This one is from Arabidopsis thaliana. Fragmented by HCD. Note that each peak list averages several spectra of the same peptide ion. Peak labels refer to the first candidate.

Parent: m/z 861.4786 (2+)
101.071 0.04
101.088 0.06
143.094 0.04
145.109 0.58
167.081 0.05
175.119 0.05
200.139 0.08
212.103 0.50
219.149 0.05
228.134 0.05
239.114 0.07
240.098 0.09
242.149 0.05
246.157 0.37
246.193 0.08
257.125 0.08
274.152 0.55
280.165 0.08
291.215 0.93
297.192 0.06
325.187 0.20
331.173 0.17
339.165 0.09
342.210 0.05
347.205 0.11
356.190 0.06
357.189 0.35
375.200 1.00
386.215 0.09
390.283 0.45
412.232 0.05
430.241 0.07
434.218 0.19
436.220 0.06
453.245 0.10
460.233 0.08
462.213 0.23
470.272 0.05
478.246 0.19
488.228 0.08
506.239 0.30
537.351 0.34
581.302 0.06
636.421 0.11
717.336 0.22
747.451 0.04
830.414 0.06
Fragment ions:
291.215	y1
390.283	y2
537.351	y3
636.421	y4
274.152	b1
375.200	b2
506.239	b3
717.336	b5
830.414	b6
747.451	y5-17
357.189	b2-18
488.228	b3-18
246.157	a1
347.205	a2
478.246	a3
200.139	NI-28 internal
212.103	PN internal
228.134	NI internal
242.149	IQ internal
257.125	QQ internal
325.187	PNI internal
356.190	NIQ internal
453.245	PNIQ internal
581.302	PNIQQ internal
101.071	immonium Q
145.109	intact tag
What it could be:
1. (+144.10)-ETMPNIQQVFVK(+144.10): very strong
Calculated monoisotopic mass: 1720.9426 Da
Backbone bonds with an ion: 9 of 11
Protein: Ferredoxin-dependent glutamate synthase 1, chloroplastic/mitochondrial (GLU1, Q9ZNZ7)
Residues: 228-239
Organism: Arabidopsis thaliana
Residues whose order the peaks leave open: P4-N5